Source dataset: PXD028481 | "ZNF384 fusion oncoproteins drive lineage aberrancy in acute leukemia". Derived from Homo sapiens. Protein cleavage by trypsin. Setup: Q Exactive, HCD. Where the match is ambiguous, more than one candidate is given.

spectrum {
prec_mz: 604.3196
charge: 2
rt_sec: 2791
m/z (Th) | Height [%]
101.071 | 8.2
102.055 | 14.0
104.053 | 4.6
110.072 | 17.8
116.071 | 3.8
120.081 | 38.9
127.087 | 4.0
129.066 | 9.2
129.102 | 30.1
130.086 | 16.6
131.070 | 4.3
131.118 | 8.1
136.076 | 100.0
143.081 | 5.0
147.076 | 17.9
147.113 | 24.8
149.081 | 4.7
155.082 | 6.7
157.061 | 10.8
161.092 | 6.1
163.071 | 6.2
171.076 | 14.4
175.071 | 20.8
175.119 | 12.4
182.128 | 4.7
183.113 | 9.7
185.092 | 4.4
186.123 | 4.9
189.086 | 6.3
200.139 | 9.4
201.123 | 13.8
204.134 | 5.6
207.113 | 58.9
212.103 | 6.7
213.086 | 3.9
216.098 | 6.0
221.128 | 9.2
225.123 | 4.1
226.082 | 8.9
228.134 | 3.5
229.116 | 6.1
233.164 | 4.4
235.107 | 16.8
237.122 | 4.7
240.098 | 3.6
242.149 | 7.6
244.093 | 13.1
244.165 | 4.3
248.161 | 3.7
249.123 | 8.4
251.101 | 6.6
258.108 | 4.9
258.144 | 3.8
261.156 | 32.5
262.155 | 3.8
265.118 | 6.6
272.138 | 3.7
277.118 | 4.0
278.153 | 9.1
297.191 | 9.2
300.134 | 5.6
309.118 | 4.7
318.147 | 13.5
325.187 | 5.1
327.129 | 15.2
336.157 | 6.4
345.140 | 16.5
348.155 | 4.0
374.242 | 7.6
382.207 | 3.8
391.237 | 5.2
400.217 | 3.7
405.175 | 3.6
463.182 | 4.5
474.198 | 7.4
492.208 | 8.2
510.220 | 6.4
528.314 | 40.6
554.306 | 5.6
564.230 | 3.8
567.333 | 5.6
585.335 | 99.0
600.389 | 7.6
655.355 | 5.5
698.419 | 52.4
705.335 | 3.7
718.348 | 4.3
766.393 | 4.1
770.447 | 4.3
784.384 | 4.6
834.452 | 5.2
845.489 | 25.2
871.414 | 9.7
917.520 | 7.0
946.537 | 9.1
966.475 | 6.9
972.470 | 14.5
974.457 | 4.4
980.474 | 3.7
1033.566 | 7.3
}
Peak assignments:
y1+ +K 147.113
y2+ +G 204.134
y3+ +G 261.156
y4+ +L 374.242
y6+ +PG 528.314
y7+ +G 585.335
y8+ +L 698.419
y9+ +F 845.489
y10+ +T 946.537
y11+ +S 1033.566
b2+ +SS 175.071
b5+ +STF 510.220
y1-H2O+ 129.102
y1-NH3+ 130.086
y2-H2O+ 186.123
b2-H2O+ 157.061
b3-H2O+ 244.093
b4-H2O+ 345.140
b5-H2O+ 492.208
a2+ 147.076
internal GPG 212.103
internal GLG 228.134
internal STF-H2O 318.147
internal LGPG 325.187
internal STF 336.157
internal PGLGG 382.207
Imm-F 120.081
Match: SSSTFLGPGLGGK (near certain)
Molecular formula: C53H86N14O18; Share of listed intensity explained: 45%; Taxon: Homo sapiens; Termini: one end was not made by the enzyme; Order taken from the database: P8-G9